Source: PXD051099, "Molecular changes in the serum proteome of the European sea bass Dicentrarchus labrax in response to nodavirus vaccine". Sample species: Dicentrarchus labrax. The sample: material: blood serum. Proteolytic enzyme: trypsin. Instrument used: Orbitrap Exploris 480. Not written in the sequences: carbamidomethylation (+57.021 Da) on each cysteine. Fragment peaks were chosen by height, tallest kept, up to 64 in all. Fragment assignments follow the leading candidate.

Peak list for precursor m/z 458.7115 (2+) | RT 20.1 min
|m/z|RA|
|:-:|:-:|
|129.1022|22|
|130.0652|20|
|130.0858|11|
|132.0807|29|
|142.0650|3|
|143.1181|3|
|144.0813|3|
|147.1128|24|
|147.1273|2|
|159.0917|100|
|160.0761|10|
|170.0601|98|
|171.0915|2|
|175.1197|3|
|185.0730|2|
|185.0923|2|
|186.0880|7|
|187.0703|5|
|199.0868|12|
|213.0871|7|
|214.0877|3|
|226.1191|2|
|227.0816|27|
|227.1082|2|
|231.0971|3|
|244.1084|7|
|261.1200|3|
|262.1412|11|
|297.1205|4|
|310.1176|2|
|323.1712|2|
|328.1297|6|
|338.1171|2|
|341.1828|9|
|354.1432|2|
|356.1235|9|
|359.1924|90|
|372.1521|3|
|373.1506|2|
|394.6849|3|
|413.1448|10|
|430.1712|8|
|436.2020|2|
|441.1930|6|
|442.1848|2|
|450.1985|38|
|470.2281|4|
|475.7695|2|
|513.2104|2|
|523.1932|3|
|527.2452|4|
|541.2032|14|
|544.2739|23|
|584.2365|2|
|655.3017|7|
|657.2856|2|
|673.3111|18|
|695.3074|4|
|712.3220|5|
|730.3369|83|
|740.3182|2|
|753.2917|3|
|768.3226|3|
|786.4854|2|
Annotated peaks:
147.1128 → y1
262.1412 → y2
359.1924 → y3
544.2739 → y5
673.3111 → y6
730.3369 → y7
244.1084 → b2
373.1506 → b3
430.1712 → b4
129.1022 → y1-H2O
130.0858 → y1-NH3
341.1828 → y3-H2O
470.2281 → y4-NH3
527.2452 → y5-NH3
655.3017 → y6-H2O
712.3220 → y7-H2O
541.2032 → b5-NH3
753.2917 → b7-NH3
450.1985 → precursor-NH3^2+
185.0923 → int(PD-CO)
186.0880 → int(GQ)
187.0703 → int(GE)
213.0871 → int(PD)
226.1191 → int(QP)
372.1521 → int(GEGQ)
159.0917 → Imm-W
Proposed sequence: WGEGQPDK (99%)
Modified residues: none
Chemical formula: C40H57N11O14
Precursor mass error: -0.2 ppm
Intensity explained: 63%
Bond coverage: 7 of 7